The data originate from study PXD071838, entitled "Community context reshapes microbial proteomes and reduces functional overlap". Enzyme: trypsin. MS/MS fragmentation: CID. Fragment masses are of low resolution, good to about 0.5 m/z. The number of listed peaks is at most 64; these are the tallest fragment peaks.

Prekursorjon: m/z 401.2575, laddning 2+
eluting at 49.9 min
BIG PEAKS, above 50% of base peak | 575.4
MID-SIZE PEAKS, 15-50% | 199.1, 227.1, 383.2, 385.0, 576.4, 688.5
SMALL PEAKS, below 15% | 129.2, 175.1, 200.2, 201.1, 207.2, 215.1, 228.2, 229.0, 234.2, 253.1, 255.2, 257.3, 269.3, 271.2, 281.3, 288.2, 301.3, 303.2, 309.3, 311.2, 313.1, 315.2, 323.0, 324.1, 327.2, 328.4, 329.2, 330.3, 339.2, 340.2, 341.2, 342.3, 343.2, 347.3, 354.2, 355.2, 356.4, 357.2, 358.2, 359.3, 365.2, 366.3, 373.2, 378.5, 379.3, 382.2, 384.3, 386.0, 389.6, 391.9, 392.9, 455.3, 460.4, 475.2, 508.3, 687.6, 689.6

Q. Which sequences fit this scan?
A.
* ILDLISK 98%

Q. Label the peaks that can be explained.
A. 347.3 [y3], 460.4 [y4], 575.4 [y5], 688.5 [y6], 227.1 [b2], 342.3 [b3], 455.3 [b4], 199.1 [a2], 576.4 [y5 isotope], 689.6 [y6 isotope]

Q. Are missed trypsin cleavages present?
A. None present.

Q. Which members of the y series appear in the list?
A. y3, y4, y5 and y6.

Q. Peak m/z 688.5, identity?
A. Peak m/z 688.5 -> y6: the last 6 residues (LDLISK), charge 1+.